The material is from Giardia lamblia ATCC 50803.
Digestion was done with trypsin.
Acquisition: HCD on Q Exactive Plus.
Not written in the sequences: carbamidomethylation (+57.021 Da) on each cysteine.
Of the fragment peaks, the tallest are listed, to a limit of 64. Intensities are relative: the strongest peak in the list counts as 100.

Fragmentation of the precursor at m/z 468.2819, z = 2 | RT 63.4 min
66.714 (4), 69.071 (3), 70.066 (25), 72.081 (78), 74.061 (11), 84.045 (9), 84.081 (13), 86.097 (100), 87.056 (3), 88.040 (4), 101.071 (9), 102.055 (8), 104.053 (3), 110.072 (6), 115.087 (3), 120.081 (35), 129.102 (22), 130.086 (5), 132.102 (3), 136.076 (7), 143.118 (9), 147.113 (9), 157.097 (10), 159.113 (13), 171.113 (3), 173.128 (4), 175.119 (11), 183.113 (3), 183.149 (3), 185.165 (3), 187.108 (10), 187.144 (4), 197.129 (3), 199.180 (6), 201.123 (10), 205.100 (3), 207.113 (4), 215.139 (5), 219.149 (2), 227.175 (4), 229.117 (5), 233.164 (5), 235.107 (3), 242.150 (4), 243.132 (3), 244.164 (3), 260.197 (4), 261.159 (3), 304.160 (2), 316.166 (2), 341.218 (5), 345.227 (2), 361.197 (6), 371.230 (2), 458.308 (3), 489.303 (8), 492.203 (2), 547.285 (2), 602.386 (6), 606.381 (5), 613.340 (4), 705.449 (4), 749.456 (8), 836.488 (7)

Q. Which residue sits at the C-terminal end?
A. K (lysine).

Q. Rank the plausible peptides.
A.
1) VSFLTQLK: 0.99

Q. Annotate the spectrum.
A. y1 +K at 147.11, y2 +L at 260.20, y4 +TQ at 489.30, y5 +L at 602.39, y6 +F at 749.46, y7 +S at 836.49, b2 +VS at 187.11, y1-H2O at 129.10, y1-NH3 at 130.09, y3-NH3 at 371.23, b3-H2O at 316.17, a2 at 159.11, internal LT-CO at 187.14, internal LT-H2O at 197.13, internal SF-CO at 207.11, internal LT at 215.14, internal FL-CO at 233.16, internal SF at 235.11, internal QL at 242.15, internal FL at 261.16, immonium V at 72.08, immonium T at 74.06, immonium Q-NH3 at 84.05, immonium K-NH3 at 84.08, immonium L/I at 86.10, immonium Q at 101.07, immonium F at 120.08

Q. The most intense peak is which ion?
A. The ion at m/z 86.097 is immonium L/I, corresponding to the immonium ion of leucine or isoleucine.